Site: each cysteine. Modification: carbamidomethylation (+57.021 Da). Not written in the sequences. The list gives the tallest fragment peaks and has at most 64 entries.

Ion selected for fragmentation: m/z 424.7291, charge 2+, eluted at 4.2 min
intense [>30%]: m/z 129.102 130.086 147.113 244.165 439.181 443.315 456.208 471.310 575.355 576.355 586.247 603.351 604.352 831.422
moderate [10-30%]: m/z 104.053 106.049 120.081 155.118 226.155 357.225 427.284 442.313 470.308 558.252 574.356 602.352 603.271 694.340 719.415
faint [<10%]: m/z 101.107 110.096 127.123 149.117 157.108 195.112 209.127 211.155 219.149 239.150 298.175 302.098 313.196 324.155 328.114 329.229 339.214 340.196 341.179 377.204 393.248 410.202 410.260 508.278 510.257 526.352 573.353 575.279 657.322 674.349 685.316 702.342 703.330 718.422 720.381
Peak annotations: 147.11 is y1 +K, 393.25 is y3 +VF, 508.28 is y4 +D, 226.16 is b2 +KP, 341.18 is b3 +D, 456.21 is b4 +D, 702.34 is b6 +VF, 129.10 is y1-H2O, 130.09 is y1-NH3, 703.33 is y6-NH3, 209.13 is b2-NH3, 324.16 is b3-NH3, 439.18 is b4-NH3, 685.32 is b6-NH3, 101.11 is a1, 674.35 is a6, 328.11 is int. PDD, 120.08 is F immonium
Peptide: KPDDVFK, fair
Neutral mass: 847.444 Da

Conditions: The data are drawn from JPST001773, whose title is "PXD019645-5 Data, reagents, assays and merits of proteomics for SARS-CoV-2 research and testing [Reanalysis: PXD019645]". Proteolysis was carried out with trypsin. Measurements were performed with Orbitrap Fusion Lumos as the instrument.